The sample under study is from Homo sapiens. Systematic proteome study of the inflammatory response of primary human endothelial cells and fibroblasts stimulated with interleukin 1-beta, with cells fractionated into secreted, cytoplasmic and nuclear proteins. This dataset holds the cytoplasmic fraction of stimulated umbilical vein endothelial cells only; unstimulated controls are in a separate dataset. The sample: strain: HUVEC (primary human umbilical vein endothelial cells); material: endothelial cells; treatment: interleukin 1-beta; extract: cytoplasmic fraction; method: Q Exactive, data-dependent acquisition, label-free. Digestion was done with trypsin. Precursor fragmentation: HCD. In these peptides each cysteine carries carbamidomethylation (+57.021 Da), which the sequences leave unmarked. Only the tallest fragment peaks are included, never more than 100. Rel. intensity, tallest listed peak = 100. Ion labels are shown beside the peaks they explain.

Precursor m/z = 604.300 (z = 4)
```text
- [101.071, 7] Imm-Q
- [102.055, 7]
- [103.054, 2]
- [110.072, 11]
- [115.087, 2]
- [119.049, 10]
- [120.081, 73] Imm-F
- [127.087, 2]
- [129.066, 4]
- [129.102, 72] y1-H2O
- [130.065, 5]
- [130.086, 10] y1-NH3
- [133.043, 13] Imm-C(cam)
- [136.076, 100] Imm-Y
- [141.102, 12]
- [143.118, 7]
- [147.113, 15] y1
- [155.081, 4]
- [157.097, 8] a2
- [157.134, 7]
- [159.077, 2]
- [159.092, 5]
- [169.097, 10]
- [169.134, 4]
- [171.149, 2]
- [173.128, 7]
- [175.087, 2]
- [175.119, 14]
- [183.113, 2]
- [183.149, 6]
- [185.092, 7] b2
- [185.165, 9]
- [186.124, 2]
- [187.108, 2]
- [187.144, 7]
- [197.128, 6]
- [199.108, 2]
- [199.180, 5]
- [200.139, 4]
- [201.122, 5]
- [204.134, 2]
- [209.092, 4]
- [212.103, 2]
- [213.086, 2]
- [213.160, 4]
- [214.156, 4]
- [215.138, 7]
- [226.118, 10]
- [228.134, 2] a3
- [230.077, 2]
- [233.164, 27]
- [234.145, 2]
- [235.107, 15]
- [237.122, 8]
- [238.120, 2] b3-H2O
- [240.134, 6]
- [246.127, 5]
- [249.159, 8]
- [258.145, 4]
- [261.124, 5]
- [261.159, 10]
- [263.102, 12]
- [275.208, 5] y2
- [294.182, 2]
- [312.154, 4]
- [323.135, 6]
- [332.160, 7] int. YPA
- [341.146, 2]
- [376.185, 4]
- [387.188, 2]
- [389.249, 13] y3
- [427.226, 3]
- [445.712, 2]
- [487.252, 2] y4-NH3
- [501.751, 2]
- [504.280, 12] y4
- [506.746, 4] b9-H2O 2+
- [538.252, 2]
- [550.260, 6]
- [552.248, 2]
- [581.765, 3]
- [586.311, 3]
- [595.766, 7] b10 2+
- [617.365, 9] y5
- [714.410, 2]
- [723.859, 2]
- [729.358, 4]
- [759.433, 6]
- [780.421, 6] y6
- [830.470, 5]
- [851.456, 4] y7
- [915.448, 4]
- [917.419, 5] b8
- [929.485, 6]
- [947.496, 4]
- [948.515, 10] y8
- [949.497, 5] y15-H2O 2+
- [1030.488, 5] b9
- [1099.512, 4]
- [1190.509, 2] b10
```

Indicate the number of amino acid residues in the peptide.
20 residues long.

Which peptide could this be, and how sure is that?
SPADQDRFICIYPAYLN(deam)NKK (good)

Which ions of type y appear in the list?
y1, y2, y3, y4, y5, y6, y7 and y8.

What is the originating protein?
Signal recognition particle 19 kDa protein (SRP19, P09132), residues 8 to 27.

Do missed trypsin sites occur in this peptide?
The peptide has 2, after R7 and K19.

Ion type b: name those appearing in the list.
b2, b8, b9 and b10.